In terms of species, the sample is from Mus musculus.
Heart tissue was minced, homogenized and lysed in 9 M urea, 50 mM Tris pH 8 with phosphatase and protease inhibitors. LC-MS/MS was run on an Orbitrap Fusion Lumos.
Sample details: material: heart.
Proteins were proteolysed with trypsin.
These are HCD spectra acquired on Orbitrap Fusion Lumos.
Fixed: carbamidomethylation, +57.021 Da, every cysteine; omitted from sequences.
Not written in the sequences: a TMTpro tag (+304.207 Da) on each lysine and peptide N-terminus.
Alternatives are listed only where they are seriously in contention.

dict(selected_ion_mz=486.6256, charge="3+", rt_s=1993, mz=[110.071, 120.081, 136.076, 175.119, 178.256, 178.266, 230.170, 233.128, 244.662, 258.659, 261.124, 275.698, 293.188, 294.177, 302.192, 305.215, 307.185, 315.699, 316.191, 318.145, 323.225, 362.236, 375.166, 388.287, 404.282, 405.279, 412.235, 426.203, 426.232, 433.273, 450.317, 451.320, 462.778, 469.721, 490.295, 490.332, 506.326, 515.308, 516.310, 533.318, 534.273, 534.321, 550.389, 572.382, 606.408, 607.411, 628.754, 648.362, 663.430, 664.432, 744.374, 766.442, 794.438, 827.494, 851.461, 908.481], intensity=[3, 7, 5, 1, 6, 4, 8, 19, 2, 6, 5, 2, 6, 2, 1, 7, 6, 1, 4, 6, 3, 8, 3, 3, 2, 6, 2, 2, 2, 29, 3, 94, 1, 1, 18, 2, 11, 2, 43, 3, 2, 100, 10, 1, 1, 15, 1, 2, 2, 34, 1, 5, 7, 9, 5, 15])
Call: GATPYGGVK [99%]
Modifications: only the fixed ones
Precursor mass error: +1.0 ppm
Matched intensity: 80%
Bond coverage: 8 of 8
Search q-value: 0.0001
Source protein: Acetyl-CoA acetyltransferase, mitochondrial (Acat1, Q8QZT1)
Residues: 163-171
Protein's organism: Mus musculus
Residues whose order the peaks leave open: none
Fragment ions: immonium Y (136.076), int(PY-CO) (233.128), int(PY) (261.124), y2²⁺ (275.698), intact tag (305.215), int(PYG) (318.145), b1 (362.236), int(PYGG) (375.166), a2 (405.279), b2 (433.273), y1 (451.320), y6²⁺ (462.778), a3 (506.326), b3-H2O (516.310), b3 (534.321), y2 (550.389), y3 (607.411), y4 (664.432), a5 (766.442), b5 (794.438), y5 (827.494), b6 (851.461), b7 (908.481)